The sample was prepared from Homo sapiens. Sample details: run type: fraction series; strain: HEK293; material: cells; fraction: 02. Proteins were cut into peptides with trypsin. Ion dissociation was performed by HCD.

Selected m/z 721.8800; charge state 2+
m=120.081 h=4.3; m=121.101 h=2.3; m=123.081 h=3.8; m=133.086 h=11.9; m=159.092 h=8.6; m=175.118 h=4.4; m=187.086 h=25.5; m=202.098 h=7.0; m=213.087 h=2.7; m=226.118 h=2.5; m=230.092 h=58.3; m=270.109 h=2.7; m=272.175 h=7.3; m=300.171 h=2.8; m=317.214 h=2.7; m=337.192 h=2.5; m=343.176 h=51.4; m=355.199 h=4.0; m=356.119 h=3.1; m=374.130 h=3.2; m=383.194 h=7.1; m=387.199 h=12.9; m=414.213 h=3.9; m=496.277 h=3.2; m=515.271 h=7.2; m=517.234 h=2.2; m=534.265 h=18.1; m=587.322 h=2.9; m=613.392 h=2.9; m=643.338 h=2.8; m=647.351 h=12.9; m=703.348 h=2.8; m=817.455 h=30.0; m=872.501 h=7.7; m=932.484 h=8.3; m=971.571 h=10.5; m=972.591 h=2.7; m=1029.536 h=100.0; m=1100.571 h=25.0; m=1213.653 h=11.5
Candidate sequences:
  [Carbamyl]-WLAPDGLIFPDR, probability 99%
Elemental formula: C68H99N17O18 | Precursor mass error: +7.0 ppm | Matched intensity: 78% | From protein: Protein arginine N-methyltransferase 1 (PRMT1, Q99873) | Protein's organism: Homo sapiens | Residues the ladder does not order: G6-L7, P10-D11
Fragment assignments:
175.12,y1
387.20,y3
534.27,y4
647.35,y5
817.46,y7
932.48,y8
1029.54,y9
515.27,y9++
1100.57,y10
1213.65,y11
230.09,b1
343.18,b2
414.21,b3
202.10,a1
213.09,int. PD
270.11,int. PDG
383.19,int. PDGL
496.28,int. PDGLI
120.08,imm(F)
159.09,imm(W)